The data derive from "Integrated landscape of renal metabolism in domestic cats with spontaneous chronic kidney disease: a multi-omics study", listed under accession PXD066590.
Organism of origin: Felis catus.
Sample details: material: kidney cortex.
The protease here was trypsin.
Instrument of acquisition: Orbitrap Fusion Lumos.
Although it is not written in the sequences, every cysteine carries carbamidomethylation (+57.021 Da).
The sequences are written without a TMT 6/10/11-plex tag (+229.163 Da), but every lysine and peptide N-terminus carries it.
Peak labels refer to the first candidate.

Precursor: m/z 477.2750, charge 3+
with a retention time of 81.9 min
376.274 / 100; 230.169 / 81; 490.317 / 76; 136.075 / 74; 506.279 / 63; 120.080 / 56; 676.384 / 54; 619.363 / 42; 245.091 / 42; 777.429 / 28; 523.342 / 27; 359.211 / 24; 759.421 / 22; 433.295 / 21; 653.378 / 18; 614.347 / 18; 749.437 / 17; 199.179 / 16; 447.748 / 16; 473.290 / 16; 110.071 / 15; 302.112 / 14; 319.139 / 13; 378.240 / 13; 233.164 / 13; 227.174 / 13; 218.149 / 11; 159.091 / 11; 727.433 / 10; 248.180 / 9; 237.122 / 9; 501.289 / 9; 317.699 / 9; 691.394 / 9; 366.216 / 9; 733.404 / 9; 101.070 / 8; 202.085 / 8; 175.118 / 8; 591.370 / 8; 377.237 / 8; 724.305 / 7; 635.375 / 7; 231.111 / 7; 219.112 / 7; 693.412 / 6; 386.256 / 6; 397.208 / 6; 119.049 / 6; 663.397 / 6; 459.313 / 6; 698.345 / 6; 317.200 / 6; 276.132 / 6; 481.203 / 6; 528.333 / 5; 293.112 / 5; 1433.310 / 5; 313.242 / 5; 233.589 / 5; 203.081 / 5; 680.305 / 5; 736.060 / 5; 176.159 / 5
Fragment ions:
376.274  y1 +K
490.317  y2 +N
653.378  y3 +Y
359.211  b1 +E
506.279  b2 +F
619.363  b3 +L
676.384  b4 +G
777.429  b5 +T
473.290  y2-NH3
759.421  b5-H2O
591.370  a3
749.437  a5
120.080  imm. F
136.075  imm. Y
230.169  intact tag
Rank 1: EFLGTYNK
Probability correct: 0.99
Competing matches: -
Modified residues: only the fixed ones | Calculated mass: 1428.8019 Da | Precursor mass error: +0.9 ppm | Share of listed intensity explained: 59% | Bond coverage: 7 of 7 | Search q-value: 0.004 | Residues whose order the peaks leave open: none